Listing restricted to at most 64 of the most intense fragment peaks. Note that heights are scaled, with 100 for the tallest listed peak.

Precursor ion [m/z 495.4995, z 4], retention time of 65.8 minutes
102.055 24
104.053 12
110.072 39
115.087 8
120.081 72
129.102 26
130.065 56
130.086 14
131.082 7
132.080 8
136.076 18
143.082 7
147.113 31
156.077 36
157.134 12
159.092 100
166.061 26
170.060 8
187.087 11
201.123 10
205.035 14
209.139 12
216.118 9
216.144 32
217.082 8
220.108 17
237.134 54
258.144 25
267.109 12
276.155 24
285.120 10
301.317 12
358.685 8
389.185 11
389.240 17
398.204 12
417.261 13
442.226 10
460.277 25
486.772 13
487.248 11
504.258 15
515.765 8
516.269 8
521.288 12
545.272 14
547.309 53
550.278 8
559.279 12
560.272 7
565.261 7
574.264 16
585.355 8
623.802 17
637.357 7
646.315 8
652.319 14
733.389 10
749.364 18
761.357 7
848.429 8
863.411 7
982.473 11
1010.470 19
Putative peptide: VHGNYGRVFSEWSAIEK [near certain, 99%]
Mods: none
Calculated monoisotopic mass: 1977.9697 Da
Precursor error: -0.4 ppm
Bond coverage: 10 of 16
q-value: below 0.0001
Observed mass: 1977.969 Da
Order taken from the database: V1-H2, G3-V8
Fragment annotation: 159.092 immonium W, 120.081 immonium F, 237.134 b2, 547.309 y5, 110.072 immonium H, 147.113 y1, 129.102 y1-H2O, 258.144 y2-H2O, 460.277 y4, 276.155 y2, 102.055 immonium E, 136.076 immonium Y, 623.802 b11^2+, 389.240 y3, 130.086 y1-NH3, 559.279 b10^2+, 209.139 a2, 442.226 b8^2+, 733.389 y6, 550.278 b10-H2O^2+, 358.685 y6-NH3^2+, 516.269 b9^2+ isotope, 217.082 int(SE), 515.765 b9^2+, 863.411 y15-NH3^2+

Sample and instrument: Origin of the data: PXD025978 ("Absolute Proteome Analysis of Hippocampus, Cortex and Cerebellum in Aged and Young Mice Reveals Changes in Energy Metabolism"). Derived from Mus musculus. The sample: strain: C57BL/10J; extract: SDS lysate, MED FASP LysC and trypsin digest. Digestion enzyme: trypsin. Precursors were fragmented using HCD; instrument: Q Exactive HF.